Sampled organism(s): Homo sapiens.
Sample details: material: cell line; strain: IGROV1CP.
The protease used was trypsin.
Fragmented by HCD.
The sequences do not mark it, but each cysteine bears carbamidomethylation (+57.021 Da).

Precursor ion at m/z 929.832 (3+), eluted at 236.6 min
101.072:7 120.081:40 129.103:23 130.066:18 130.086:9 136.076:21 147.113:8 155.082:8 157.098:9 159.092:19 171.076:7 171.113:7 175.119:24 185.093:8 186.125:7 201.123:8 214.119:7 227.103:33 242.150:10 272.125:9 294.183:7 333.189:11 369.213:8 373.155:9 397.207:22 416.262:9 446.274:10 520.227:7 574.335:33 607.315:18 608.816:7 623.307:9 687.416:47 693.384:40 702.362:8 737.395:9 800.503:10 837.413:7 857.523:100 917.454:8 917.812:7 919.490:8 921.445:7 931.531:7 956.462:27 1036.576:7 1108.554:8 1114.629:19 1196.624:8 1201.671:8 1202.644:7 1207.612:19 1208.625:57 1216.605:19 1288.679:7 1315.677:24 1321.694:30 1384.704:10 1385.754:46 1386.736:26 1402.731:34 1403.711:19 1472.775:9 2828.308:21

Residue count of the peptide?
A total of 28 residues.

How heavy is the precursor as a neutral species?
From (m/z − 1.00728) × 3 we get 2786.474 Da.

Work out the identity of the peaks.
155.082 [int GP] | 157.098 [int SP-CO] | 159.092 [immonium W] | 171.113 [b(2)] | 175.119 [y(1)] | 185.093 [int SP] | 201.123 [int LS] | 227.103 [int PE] | 242.150 [int AAV] | 272.125 [int EAA] | 369.213 [a(4)] | 397.207 [b(4)] | 416.262 [y(4)] | 574.335 [y(6)] | 608.816 [b(12)^2] | 623.307 [b(6)] | 687.416 [y(7)] | 693.384 [y(14)^2] | 800.503 [y(8)] | 837.413 [b(17)^2] | 857.523 [y(9)] | 921.445 [b(18)-H2O^2] | 1114.629 [y(11)] | 1201.671 [y(12)] | 1216.605 [b(12)] | 1288.679 [y(13)] | 1315.677 [b(13)] | 1384.704 [b(14)-H2O] | 1385.754 [y(14)] | 1402.731 [b(14)] | 1472.775 [y(15)]

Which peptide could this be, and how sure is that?
LGPEPEPKPEAAVSPSSWAGLLSAAGLR - very high

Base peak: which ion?
At m/z 857.523 the ion is y(9), which denotes the last 9 residues (GLLSAAGLR), charge 1+.

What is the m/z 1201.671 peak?
For m/z 1201.671, the assignment is y(12): the last 12 residues (SWAGLLSAAGLR), charge 1+.

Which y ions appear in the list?
y1, y4, y6, y7, y8, y9, y11, y12, y13, y14 and y15.